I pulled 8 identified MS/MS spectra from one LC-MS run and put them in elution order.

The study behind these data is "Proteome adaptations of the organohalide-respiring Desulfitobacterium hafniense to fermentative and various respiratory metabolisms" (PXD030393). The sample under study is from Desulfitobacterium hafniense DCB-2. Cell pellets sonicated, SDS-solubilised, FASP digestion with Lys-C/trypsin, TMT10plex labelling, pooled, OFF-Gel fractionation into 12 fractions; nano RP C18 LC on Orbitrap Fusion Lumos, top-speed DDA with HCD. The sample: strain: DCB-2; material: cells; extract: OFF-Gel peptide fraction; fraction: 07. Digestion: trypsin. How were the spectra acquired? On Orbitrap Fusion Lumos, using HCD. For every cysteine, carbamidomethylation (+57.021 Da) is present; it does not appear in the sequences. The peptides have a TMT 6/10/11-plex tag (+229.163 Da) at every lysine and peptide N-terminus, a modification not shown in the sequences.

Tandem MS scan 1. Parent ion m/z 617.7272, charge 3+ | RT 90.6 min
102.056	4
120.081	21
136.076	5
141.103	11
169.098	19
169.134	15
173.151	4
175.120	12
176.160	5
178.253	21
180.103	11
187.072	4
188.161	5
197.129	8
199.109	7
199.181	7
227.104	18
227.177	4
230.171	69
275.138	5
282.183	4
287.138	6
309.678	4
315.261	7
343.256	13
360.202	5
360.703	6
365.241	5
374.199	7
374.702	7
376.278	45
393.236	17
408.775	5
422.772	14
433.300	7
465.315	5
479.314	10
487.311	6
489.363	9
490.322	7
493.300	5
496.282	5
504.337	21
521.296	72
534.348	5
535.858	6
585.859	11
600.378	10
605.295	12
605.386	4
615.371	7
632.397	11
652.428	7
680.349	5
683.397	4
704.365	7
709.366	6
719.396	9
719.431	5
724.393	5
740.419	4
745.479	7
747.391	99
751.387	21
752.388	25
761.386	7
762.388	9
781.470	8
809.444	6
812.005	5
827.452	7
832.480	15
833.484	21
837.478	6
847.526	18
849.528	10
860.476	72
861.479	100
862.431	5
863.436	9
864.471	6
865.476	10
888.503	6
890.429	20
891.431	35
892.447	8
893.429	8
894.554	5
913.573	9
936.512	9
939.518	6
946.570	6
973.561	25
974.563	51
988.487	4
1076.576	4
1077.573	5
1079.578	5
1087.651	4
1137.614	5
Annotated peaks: 102.06 Imm-E, 136.08 Imm-Y, 230.17 whole tag, 376.28 y1, 422.77 b3^2, 479.31 b4^2, 489.36 y2, 535.86 b5^2, 600.38 b6^2, 652.43 y3, 781.47 y4, 894.55 y5
Peptide: QKELIEYLK
Confidence: strong, 90%
Explained intensity: 14%
Residues the ladder does not order: Q1-E3

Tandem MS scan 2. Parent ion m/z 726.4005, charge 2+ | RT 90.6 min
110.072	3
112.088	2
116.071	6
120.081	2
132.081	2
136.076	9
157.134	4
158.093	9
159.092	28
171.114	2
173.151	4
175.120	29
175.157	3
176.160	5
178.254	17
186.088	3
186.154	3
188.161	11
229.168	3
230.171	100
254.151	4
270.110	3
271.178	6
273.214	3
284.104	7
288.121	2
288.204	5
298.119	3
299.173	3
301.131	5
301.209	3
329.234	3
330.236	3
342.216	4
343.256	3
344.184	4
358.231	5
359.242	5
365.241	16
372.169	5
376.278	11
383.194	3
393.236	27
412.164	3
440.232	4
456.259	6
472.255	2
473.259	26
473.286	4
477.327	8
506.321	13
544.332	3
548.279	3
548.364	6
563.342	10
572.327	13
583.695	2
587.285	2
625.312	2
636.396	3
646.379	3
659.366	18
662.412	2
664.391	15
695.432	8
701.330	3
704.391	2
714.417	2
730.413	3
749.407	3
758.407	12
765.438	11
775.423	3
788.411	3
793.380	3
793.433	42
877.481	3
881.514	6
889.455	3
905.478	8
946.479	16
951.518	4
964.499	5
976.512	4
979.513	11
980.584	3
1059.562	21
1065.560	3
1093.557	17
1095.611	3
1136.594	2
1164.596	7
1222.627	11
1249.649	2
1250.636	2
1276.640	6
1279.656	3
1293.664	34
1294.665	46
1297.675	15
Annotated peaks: 112.09 Imm-R-NH3, 136.08 Imm-Y, 158.09 y1-NH3, 159.09 Imm-W, 175.12 y1, 230.17 whole tag, 270.11 internal GTE-H2O, 271.18 y2-NH3, 288.12 internal GTE, 288.20 y2, 299.17 internal NAI, 342.22 y3-NH3, 359.24 y3, 365.24 a1, 372.17 internal WNA, 393.24 b1, 456.26 y4-NH3, 473.29 y4, 506.32 b2, 563.34 b3, 636.40 a4, 646.38 b4-H2O, 659.37 y5, 664.39 b4, 765.44 a5, 775.42 b5-H2O, 788.41 y6, 793.43 b5, 889.46 y7, 946.48 y8, 951.52 a6, 979.51 b6, 1059.56 y9, 1065.56 a7, 1093.56 b7, 1136.59 a8, 1164.60 b8
Peptide: YLGTEWNAIR
Confidence: very strong, 99%
Explained intensity: 54%
Residues the ladder does not order: none
Probably mixed in: QDVWFATK (2+, m/z 726.92): 376.28 y1, 473.26 b2, 477.33 y2, 548.36 y3, 572.33 b3, 695.43 y4, 758.41 b4, 881.51 y5, 905.48 b5, 976.51 b6, 980.58 y6, 1095.61 y7

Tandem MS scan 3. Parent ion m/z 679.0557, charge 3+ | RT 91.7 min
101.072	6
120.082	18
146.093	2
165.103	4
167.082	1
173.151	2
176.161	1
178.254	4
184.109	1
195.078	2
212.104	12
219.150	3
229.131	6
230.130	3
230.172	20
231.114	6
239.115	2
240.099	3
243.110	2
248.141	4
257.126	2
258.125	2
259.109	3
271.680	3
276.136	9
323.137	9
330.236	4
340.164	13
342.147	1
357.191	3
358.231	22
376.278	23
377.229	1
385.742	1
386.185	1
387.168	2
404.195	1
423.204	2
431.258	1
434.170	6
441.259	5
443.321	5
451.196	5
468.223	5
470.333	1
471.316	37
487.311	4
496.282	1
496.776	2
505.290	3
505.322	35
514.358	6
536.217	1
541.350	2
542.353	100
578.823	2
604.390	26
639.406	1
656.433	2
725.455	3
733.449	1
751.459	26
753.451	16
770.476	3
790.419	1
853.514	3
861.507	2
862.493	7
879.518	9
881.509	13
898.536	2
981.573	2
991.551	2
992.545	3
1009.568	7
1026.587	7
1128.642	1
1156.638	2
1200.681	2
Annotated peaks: 101.07 Imm-Q, 120.08 Imm-F, 184.11 internal PN-CO, 212.10 internal PN, 229.13 internal QQ-CO, 230.17 whole tag, 243.11 internal NQ, 248.14 internal QF-CO, 257.13 internal QQ, 276.14 internal QF, 330.24 a1, 340.16 internal PNQ, 358.23 b1, 376.28 y1, 404.20 internal QQF, 423.20 internal FQF, 431.26 y5-H2O^2, 443.32 a2, 468.22 internal PNQQ, 471.32 b2, 487.31 y2-H2O, 505.29 y6-NH3^2, 505.32 y2, 514.36 a3, 542.35 b3, 604.39 y3, 639.41 b4, 725.46 a5, 733.45 y4-H2O, 751.46 y4, 753.45 b5, 853.51 a6, 861.51 y5-H2O, 862.49 y5-NH3, 879.52 y5, 881.51 b6, 981.57 a7, 991.55 b7-H2O, 992.55 b7-NH3, 1009.57 b7, 1026.59 y6, 1128.64 a8, 1156.64 b8
Peptide: QLAPNQQFQFVEK
Confidence: very strong, 99%
Explained intensity: 84%
Residues the ladder does not order: none

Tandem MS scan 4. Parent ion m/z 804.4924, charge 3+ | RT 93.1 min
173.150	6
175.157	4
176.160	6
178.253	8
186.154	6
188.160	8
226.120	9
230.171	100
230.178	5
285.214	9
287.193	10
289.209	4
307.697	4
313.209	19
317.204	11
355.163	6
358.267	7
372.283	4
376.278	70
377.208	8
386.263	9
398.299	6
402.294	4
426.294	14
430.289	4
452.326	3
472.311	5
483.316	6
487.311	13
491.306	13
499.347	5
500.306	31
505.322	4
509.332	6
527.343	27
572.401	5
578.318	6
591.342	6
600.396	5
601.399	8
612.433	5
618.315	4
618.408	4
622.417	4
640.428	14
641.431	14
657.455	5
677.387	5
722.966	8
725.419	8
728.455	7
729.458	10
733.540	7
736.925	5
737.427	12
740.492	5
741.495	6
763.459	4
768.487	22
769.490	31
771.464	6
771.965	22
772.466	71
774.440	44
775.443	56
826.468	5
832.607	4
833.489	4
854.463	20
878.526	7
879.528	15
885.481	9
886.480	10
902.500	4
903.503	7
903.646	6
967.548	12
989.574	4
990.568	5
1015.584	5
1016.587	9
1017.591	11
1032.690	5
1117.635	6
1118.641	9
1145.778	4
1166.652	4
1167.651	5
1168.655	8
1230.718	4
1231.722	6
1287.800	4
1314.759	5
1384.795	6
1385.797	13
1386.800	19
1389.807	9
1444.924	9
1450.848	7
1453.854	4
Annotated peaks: 230.17 whole tag, 287.19 b1, 358.27 a2, 376.28 y1, 386.26 b2, 452.33 y4^2, 472.31 a3, 500.31 b3, 722.97 y9^2, 725.42 b5, 733.54 y2, 826.47 a6, 832.61 y3, 854.46 b6, 903.65 y4, 967.55 b7, 1032.69 y5, 1145.78 y6, 1444.92 y9
Peptide: GVNPQELPTTLEAVKK
Confidence: very strong, 99%
Explained intensity: 29%
Residues the ladder does not order: P4-Q5, P8-T10
Probably mixed in: M(ox)LTIQPWDK (2+, m/z 803.46): 491.31 y2, 591.34 b3, 677.39 y3, 774.44 y4, 902.50 y5, 1015.58 y6

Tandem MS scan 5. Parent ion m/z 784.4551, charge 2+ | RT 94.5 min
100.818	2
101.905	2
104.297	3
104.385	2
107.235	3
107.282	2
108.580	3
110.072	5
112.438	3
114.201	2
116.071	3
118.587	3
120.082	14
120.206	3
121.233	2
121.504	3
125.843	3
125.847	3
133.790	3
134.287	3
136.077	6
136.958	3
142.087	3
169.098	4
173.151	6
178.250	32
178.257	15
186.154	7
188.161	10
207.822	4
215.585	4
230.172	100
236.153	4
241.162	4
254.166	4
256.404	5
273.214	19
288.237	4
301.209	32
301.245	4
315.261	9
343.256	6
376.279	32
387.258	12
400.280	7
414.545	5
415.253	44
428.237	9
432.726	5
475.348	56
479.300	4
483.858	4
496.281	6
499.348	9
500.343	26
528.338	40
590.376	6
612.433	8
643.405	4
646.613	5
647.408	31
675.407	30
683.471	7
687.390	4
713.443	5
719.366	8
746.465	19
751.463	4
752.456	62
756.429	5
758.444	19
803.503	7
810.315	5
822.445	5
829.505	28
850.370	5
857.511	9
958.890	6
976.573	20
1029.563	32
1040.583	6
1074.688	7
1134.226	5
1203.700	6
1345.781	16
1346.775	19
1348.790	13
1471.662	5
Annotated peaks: 120.08 Imm-F, 230.17 whole tag, 273.21 a1, 301.21 b1, 376.28 y1, 387.26 a2, 415.25 b2, 475.35 y2, 500.34 a3, 528.34 b3, 590.38 y3, 647.41 a4, 675.41 b4, 746.47 y5, 752.46 precursor-CH4SO^2, 758.44 b5-CH4SO, 822.45 b5, 829.51 y6-CH4SO, 857.51 b6-CH4SO, 976.57 y7-CH4SO, 1029.56 b8-CH4SO, 1203.70 y9-CH4SO
Peptide: ANLFM(ox)VGDVK
Confidence: very strong, 99%
Explained intensity: 63%
Residues the ladder does not order: V6-G7

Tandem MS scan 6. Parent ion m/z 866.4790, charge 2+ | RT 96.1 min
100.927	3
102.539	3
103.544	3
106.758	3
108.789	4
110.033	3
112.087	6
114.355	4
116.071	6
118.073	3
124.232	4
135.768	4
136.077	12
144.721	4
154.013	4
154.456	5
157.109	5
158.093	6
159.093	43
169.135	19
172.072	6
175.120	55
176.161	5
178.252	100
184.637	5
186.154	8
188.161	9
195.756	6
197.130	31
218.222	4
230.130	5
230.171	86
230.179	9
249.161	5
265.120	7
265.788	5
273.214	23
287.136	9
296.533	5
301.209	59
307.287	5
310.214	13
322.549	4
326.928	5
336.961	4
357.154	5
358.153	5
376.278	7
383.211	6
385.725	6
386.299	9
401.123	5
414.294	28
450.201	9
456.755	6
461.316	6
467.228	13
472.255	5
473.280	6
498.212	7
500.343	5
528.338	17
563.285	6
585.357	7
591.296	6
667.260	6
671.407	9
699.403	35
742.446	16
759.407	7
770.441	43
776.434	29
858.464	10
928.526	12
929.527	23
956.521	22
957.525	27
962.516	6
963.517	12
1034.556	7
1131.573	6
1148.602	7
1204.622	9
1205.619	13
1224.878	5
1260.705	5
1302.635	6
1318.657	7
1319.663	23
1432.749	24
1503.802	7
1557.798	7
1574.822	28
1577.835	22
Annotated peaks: 112.09 Imm-R-NH3, 136.08 Imm-Y, 157.11 y1-H2O, 158.09 y1-NH3, 159.09 Imm-W, 175.12 y1, 230.17 whole tag, 273.21 a1, 287.14 y2-NH3, 301.21 b1, 310.21 internal PVI, 357.15 internal NGNA, 383.21 internal WPV, 386.30 a2, 414.29 b2, 450.20 y3-NH3, 467.23 y3, 473.28 internal PVIY, 500.34 a3, 528.34 b3, 563.29 y4-NH3, 585.36 b4, 671.41 a5, 699.40 b5, 742.45 a6, 759.41 y6-NH3, 770.44 b6, 776.43 y6, 928.53 a7, 956.52 b7, 962.52 y7, 1204.62 y10, 1205.62 y10 iso1, 1318.66 y11
Peptide: ALNGNAWPVIYER
Confidence: very strong, 99%
Explained intensity: 52%
Residues the ladder does not order: P8-I10, Y11-E12

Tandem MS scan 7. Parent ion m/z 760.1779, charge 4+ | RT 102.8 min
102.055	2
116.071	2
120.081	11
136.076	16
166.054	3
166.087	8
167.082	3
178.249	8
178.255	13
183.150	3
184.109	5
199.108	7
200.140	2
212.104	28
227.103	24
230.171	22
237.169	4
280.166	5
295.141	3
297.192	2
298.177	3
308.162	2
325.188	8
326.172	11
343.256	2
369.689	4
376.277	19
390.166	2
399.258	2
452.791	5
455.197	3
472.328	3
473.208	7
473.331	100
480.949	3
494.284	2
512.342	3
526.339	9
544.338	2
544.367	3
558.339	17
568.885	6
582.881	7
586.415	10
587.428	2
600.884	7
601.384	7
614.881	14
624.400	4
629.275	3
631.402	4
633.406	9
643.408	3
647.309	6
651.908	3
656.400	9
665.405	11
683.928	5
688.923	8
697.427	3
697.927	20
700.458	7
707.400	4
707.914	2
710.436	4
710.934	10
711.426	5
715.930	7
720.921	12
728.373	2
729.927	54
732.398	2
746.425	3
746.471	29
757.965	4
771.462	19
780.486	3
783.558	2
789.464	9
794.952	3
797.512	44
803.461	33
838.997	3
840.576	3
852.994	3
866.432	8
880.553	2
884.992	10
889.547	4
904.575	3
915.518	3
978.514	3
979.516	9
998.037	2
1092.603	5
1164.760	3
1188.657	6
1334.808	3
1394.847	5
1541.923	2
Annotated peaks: 102.06 Imm-E, 120.08 Imm-F, 136.08 Imm-Y, 184.11 internal PN-CO, 199.11 internal PE-CO, 212.10 internal PN, 227.10 internal PE, 230.17 whole tag, 237.17 y2^2, 308.16 internal PEV-H2O, 325.19 internal PNI, 326.17 internal PEV, 376.28 y1, 390.17 internal YPE, 399.26 y5^2, 452.79 b4^2, 473.21 internal PEVM(ox), 473.33 y2, 558.34 b6^2, 586.42 y3, 587.43 b1, 614.88 b7^2, 656.40 b8-H2O^2, 665.41 b8^2, 700.46 y4, 720.92 b9-H2O^2, 729.93 b9^2, 780.49 y5-NH3, 783.56 b3-CH4SO, 794.95 b10-NH3^2, 797.51 y5, 803.46 b10^2, 840.58 b4-CH4SO, 880.55 y6-CH4SO, 884.99 b11^2, 904.58 b4, 998.04 b13^2, 1164.76 b7-CH4SO, 1394.85 b9-CH4SO, 1541.92 b10-CH4SO
Peptide: KM(ox)LGPNITEFYPEVM(ox)PNLPK
Confidence: very strong, 99%
Explained intensity: 61%
Residues the ladder does not order: M2-G4, P5-N6, P12-E13, V14-M15

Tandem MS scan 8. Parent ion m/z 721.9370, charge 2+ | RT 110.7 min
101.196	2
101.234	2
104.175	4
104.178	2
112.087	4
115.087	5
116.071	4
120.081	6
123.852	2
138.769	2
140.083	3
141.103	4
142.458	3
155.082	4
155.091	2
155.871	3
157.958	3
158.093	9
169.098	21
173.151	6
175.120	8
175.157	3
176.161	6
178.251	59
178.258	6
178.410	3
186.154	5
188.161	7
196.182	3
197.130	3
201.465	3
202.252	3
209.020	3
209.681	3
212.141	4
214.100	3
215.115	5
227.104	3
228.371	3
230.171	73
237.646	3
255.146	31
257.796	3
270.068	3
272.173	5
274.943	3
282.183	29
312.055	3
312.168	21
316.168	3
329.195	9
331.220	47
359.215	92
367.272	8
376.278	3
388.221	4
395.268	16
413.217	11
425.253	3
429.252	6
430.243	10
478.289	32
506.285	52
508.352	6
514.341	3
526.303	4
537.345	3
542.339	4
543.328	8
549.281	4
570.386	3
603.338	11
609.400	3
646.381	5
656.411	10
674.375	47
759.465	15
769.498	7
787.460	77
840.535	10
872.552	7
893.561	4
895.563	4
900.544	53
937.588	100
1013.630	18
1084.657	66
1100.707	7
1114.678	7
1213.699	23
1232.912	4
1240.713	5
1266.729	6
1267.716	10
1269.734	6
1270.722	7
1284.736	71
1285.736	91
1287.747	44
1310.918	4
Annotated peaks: 112.09 Imm-R-NH3, 120.08 Imm-F, 141.10 internal PA-CO, 155.08 internal GP, 158.09 y1-NH3, 169.10 internal PA, 175.12 y1, 230.17 whole tag, 255.15 y2-NH3, 272.17 y2, 282.18 internal PAL, 312.17 y3-NH3, 316.17 internal FPA, 329.20 y3, 331.22 a1, 359.22 b1, 395.27 internal PALL, 413.22 y4-NH3, 429.25 internal FPAL, 430.24 y4, 478.29 a2, 506.29 b2, 508.35 internal PALLL, 526.30 y5-NH3, 543.33 y5, 603.34 b3, 609.40 internal PALLLT, 646.38 a4, 656.41 y6, 674.38 b4, 759.47 a5, 769.50 y7, 787.46 b5, 840.54 y8, 872.55 a6, 900.54 b6, 937.59 y9, 1013.63 b7, 1084.66 y10, 1114.68 b8
Peptide: EFPALLLTGPR
Confidence: very strong, 99%
Explained intensity: 65%
Residues the ladder does not order: none